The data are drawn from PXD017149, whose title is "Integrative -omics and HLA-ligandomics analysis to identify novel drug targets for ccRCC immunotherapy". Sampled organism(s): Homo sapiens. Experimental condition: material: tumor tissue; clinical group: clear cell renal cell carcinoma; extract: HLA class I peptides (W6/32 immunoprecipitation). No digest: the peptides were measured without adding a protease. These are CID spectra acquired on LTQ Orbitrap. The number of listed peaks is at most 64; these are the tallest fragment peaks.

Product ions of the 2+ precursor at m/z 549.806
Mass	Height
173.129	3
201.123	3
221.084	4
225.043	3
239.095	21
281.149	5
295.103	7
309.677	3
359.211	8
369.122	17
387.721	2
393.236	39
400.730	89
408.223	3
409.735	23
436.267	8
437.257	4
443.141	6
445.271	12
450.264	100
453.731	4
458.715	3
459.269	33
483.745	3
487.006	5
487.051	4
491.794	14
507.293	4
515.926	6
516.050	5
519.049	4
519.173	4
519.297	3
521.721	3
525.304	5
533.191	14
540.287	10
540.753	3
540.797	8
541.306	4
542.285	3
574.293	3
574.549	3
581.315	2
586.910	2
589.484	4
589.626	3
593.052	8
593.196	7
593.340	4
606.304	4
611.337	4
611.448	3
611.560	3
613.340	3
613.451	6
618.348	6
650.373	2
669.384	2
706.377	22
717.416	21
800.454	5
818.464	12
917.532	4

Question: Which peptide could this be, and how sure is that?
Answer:
* RVHPQVTVY	high

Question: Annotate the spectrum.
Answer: 173.129 int(VT-CO), 201.123 int(VT), 281.149 y2, 309.677 b5++, 359.211 b6++, 393.236 b3, 400.730 b7-H2O++, 409.735 b7++, 450.264 b8-H2O++, 459.269 b8++, 525.304 int(PQVTV), 540.797 precursor-H2O++, 618.348 b5, 706.377 y6, 717.416 b6, 800.454 b7-H2O, 818.464 b7, 917.532 b8

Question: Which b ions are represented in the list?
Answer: b3, b5, b6, b7 and b8.

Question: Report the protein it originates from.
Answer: HLA class II histocompatibility antigen, DR beta 3 chain (HLA-DRB3, P79483), residues 123 to 131.